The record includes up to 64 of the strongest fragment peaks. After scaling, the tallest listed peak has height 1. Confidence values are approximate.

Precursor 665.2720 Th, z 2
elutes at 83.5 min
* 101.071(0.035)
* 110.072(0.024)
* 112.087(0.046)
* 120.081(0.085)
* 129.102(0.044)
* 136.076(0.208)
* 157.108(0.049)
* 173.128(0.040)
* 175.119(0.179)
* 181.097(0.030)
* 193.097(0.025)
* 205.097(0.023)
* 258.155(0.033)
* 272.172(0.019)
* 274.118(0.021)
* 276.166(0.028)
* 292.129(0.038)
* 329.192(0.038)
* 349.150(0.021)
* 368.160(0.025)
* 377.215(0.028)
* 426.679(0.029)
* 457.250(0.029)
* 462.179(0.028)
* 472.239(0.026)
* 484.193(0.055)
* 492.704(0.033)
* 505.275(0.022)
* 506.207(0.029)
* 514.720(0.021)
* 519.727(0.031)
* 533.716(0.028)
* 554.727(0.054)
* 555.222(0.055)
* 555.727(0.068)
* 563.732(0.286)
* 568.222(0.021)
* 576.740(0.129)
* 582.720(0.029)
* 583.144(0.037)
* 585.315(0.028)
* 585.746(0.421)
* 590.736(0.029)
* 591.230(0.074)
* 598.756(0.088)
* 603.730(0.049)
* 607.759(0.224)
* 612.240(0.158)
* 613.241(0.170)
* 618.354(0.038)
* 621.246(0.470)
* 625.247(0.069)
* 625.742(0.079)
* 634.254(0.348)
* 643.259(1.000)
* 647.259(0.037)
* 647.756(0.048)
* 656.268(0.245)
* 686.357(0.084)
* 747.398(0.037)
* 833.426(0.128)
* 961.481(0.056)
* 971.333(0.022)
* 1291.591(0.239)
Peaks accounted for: nothing assigned
Plausible peptides: no confident match

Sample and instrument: Species listed for the study: Homo sapiens and Mus musculus. For digestion, trypsin was used. The peptides were measured on Q Exactive.